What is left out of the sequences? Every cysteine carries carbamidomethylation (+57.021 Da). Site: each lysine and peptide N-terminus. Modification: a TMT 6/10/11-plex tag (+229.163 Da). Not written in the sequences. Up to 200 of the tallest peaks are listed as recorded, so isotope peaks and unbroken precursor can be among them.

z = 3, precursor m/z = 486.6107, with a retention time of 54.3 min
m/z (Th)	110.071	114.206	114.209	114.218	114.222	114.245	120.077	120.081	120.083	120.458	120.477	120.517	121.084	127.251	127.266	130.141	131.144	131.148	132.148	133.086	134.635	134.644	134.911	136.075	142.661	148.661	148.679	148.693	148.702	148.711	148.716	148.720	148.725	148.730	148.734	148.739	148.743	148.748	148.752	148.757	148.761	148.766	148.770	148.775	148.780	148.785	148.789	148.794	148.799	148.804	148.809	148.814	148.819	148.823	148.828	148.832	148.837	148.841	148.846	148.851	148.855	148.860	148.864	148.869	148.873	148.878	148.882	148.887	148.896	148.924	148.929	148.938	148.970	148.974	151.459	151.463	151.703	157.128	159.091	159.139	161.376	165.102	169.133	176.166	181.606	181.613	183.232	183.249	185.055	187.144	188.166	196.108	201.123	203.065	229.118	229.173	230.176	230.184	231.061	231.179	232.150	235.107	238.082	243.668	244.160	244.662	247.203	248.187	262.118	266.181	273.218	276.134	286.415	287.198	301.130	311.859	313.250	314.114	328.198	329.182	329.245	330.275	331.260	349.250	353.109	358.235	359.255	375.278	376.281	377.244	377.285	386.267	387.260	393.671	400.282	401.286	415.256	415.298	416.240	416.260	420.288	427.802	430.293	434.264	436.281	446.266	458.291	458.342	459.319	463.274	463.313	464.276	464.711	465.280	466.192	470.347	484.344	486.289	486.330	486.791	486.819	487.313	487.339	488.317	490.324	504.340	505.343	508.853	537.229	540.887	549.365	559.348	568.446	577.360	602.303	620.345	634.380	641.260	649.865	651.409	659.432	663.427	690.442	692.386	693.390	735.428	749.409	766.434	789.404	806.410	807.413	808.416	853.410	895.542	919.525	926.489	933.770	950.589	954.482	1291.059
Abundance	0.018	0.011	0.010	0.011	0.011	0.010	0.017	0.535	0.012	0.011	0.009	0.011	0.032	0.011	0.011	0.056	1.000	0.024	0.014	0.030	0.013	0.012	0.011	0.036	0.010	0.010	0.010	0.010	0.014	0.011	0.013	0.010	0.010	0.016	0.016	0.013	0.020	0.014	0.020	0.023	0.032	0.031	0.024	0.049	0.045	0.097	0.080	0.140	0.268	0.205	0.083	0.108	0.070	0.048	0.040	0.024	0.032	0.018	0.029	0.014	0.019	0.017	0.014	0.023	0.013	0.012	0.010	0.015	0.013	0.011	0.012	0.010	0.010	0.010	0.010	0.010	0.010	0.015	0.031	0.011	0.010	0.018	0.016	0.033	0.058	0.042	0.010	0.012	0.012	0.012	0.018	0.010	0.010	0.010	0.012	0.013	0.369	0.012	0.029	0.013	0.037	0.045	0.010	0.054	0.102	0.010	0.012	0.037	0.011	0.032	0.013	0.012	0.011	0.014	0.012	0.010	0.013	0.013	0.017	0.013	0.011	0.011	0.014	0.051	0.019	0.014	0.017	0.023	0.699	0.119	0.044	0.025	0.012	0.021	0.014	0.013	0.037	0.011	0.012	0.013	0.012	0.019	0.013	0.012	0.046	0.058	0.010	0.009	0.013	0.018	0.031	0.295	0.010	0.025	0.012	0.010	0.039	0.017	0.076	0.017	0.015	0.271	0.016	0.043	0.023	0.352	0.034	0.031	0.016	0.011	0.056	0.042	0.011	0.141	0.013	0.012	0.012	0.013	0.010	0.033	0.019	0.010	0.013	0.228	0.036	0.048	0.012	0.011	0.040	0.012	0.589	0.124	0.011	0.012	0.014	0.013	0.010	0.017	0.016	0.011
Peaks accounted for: 120.081 = imm(F), 130.141 = reporter ion, 131.144 = reporter ion, 131.148 = reporter ion, 132.148 = reporter ion M+1, 201.123 = internal SI, 229.118 = internal ID, 244.160 = y2-NH3++, 244.662 = y2-NH3++ M+1, 276.134 = internal FQ, 349.250 = a1+, 359.255 = y1-NH3+, 376.281 = y1+, 377.244 = b1+, 377.285 = y1+ M+1, 436.281 = a2+, 446.266 = b2-H2O+, 464.276 = b2+, 465.280 = b2+ M+1, 486.330 = y2-H2O+, 504.340 = y2+, 505.343 = y2+ M+1, 549.365 = a3+, 559.348 = b3-H2O+, 577.360 = b3+, 634.380 = y3-NH3+, 651.409 = y3+, 692.386 = b4+, 693.390 = b4+ M+1, 749.409 = y4-NH3+, 766.434 = y4+, 789.404 = b5-H2O+, 807.413 = b5+, 808.416 = b5+ M+1, 926.489 = a6+, 954.482 = b6+
Top candidate: FSIDDFQK
Confidence: confident
Modified residues: only the fixed ones; Theoretical neutral mass: 1456.7968 Da; Error: +9.2 ppm; Explained intensity: 53%; Bond coverage: 7 of 7; Precursor neutral mass: 1456.810 Da

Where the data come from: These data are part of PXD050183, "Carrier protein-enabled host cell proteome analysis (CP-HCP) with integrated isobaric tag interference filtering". Source organism: Escherichia coli. The digestion used trypsin. The fragmentation method was HCD, and the measurements were made on Orbitrap Fusion.